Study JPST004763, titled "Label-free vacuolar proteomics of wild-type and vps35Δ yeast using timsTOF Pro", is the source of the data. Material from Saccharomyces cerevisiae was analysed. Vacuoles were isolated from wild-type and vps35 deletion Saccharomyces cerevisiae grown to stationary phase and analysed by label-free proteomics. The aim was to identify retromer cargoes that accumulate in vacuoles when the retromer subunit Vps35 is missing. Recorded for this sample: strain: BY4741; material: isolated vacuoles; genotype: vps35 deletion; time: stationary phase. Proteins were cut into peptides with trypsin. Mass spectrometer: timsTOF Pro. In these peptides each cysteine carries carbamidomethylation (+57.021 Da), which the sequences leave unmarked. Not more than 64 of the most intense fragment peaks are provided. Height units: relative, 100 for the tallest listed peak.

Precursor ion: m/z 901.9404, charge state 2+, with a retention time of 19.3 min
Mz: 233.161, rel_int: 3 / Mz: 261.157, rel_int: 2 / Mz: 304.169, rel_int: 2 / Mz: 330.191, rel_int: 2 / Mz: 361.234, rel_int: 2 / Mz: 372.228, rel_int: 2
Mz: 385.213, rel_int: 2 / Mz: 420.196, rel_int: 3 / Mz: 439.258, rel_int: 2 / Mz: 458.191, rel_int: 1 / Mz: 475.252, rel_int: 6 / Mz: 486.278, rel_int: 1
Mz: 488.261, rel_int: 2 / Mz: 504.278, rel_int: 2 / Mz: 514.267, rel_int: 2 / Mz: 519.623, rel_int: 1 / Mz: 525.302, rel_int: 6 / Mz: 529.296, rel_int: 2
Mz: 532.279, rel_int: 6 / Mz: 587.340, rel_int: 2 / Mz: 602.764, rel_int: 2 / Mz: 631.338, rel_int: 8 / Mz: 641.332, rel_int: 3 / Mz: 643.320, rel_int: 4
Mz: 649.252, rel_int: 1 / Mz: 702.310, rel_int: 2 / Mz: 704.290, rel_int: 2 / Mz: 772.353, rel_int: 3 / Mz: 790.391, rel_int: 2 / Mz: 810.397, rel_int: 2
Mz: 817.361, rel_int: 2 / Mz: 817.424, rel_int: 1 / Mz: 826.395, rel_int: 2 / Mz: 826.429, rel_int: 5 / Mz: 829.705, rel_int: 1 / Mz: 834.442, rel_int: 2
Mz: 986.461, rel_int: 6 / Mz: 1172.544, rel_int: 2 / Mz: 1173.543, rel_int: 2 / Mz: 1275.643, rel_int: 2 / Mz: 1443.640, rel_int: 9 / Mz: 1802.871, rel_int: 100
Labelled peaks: y4 525.302, y7 +VSD 826.429, y8 +C 986.461, y9 +W 1172.544, y12 +DGV 1443.640, b2 +FI 261.157, b4 +VD 475.252, b5 +G 532.279, b6 +V 631.338, b7 +W 817.424, b5-H2O 514.267, a2 233.161, a5 504.278, prec 1802.871, y9 M+1 1173.543
Suggested sequence: FIVDGVWCVSDSYKK [99%]
Modifications: only the fixed ones | Molecular formula: C83H123N19O24S | Error: -2.6 ppm | Matched intensity: 76% | From protein: Cruciform DNA-recognizing protein 1 (CRP1, P38845) | Residues: 62-76 | Organism: Saccharomyces cerevisiae | Neutral mass: 1801.866 Da | Order taken from the database: F1-I2, V9-D11, S12-K15